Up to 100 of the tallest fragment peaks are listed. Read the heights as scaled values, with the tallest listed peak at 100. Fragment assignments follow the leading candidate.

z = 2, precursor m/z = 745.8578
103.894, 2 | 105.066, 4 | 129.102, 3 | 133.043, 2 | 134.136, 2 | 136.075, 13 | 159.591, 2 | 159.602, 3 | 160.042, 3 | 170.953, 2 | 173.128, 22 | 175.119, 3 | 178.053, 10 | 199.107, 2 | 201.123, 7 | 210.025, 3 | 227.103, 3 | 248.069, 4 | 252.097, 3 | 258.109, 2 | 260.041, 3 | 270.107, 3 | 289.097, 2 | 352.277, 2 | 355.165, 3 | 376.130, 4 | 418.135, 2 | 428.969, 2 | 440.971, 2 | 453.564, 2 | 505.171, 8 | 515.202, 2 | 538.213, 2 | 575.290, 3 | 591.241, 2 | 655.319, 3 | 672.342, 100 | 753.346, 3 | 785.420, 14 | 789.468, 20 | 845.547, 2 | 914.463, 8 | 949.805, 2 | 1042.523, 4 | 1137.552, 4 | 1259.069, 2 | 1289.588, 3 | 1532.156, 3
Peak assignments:
y1 +R	175.119
y5	575.290
y6 +P	672.342
y7 +I	785.420
y8 +E	914.463
y9 +Q	1042.523
y11 +SC(cam)	1289.588
b2 +SI	201.123
y6-NH3	655.319
a2	173.128
internal SC(cam)	248.069
internal QE	258.109
internal C(cam)Q	289.097
internal SC(cam)Q	376.130
internal C(cam)QE	418.135
internal SC(cam)QE	505.171
imm(C(cam))	133.043
Proposed peptide: SISC(cam)QEIPGQQSR with an M+1 precursor
Confidence in the match: fairly confident
Mods: carbamidomethylation on C4 | Calculated mass: 1488.6991 Da | Cleavages seen: 7 of 12

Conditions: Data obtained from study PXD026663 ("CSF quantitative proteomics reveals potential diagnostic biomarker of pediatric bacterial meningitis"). The sample was taken from Homo sapiens. The sample: material: cerebrospinal fluid. Protein cleavage by trypsin. Source instrument: Q Exactive. These are deconvoluted peaks, so an ion of higher charge, the precursor included, can appear at its 1+ m/z.